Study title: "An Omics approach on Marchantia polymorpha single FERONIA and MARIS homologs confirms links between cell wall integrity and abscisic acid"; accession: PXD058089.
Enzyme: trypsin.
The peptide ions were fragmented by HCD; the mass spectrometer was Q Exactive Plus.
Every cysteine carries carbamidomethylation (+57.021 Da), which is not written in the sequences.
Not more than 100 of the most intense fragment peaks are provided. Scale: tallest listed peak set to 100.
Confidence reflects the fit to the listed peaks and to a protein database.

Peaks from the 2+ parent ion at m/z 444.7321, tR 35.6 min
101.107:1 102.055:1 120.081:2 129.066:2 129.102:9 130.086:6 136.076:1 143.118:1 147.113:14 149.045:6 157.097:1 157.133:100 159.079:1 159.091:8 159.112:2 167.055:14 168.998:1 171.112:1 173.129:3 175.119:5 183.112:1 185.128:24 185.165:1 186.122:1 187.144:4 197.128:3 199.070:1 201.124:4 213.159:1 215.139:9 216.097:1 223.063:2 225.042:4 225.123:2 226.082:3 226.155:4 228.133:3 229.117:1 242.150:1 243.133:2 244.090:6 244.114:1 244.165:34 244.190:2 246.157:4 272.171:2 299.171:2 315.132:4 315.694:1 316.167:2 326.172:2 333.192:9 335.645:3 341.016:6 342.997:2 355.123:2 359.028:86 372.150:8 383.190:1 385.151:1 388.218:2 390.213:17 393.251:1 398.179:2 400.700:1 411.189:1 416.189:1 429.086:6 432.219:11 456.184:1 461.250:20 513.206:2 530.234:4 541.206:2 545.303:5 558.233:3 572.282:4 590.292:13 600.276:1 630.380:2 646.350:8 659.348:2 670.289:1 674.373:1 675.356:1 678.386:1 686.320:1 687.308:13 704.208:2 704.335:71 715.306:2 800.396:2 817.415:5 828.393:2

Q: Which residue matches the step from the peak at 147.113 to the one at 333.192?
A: The two peaks differ by 186.079; this matches tryptophan (W), residue mass 186.079.

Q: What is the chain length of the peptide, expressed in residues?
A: Length: 8 residues.

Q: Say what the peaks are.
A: y1 +K = 147.113, y2 +W = 333.192, y3 +G = 390.213, y4 +A = 461.250, y5 +E = 590.292, y6 +N = 704.335, y7 +L = 817.415, b2 +AL = 185.128, b3 +N = 299.171, y1-H2O = 129.102, y1-NH3 = 130.086, y2-NH3 = 316.167, y5-H2O = 572.282, y6-H2O = 686.320, y6-NH3 = 687.308, y7-NH3 = 800.396, y7-NH3++ = 400.700, b4-NH3 = 411.189, a2 = 157.133, int. AG = 129.066, int. NE-CO = 216.097, int. NE-H2O = 226.082, int. LN = 228.133, int. NE = 244.090, int. NEA = 315.132, int. NEAG = 372.150, imm(K) = 101.107, imm(E) = 102.055, imm(W) = 159.091

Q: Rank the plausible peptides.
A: ALNEAGWK (99%)

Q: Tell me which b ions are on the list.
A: b2 and b3.

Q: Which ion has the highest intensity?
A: Assignment for m/z 157.133: a2, i.e. the first 2 residues (AL), charge 1+, minus CO.

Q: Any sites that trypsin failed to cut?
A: No site was missed.